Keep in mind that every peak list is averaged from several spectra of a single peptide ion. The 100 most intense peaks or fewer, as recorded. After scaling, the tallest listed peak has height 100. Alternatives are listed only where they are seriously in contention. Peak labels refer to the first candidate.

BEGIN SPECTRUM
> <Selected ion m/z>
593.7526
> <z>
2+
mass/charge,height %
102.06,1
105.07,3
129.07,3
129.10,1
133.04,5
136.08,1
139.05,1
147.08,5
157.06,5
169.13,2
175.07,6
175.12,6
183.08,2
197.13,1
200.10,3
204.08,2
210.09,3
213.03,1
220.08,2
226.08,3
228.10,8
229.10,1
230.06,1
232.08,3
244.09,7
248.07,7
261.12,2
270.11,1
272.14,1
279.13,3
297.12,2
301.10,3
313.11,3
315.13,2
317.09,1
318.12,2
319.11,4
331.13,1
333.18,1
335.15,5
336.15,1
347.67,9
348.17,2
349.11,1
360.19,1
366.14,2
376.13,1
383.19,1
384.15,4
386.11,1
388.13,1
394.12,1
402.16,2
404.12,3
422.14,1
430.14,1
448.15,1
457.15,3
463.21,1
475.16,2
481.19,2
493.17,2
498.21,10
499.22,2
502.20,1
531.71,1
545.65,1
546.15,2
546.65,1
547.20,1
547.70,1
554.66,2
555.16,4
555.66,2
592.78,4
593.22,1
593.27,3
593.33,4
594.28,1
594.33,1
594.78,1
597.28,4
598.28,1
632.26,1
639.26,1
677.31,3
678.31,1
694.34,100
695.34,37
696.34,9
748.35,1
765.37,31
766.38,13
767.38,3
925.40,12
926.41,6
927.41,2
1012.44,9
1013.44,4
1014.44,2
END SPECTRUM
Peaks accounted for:
175.12	y1
335.15	y2
498.21	y3
597.28	y4
694.34	y5
347.67	y5++
765.37	y6
383.19	y6++
925.40	y7
463.21	y7++
1012.44	y8
175.07	b2
422.14	b4
493.17	b5
318.12	y2-NH3
481.19	y3-NH3
677.31	y5-NH3
748.35	y6-NH3
157.06	b2-H2O
244.09	b3-H2O
404.12	b4-H2O
475.16	b5-H2O
147.08	a2
169.13	internal PV-CO
197.13	internal PV
204.08	internal C[Carbamidomethyl]A-CO
220.08	internal SC[Carbamidomethyl]-CO
230.06	internal SC[Carbamidomethyl]-H2O
232.08	internal C[Carbamidomethyl]A
248.07	internal SC[Carbamidomethyl]
301.10	internal SC[Carbamidomethyl]A-H2O
319.11	internal SC[Carbamidomethyl]A
360.19	internal PVY
133.04	imm C(cam)
136.08	imm Y
336.15	y2 isotope
348.17	y5++ isotope
499.22	y3 isotope
598.28	y4 isotope
678.31	y5-NH3 isotope
695.34	y5 isotope
696.34	y5 2nd isotope
766.38	y6 isotope
767.38	y6 2nd isotope
926.41	y7 isotope
927.41	y7 2nd isotope
1013.44	y8 isotope
1014.44	y8 2nd isotope
Top hit: SSSC[Carbamidomethyl]APVYC[Carbamidomethyl]R (confidence 99%)
Modified residues: carbamidomethylation on C4 and carbamidomethylation on C9
Explained intensity: 78%
Cleavages seen: 8 of 9
Order not shown by the fragments: none

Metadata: Derived from Homo sapiens. Fragmentation was carried out by HCD.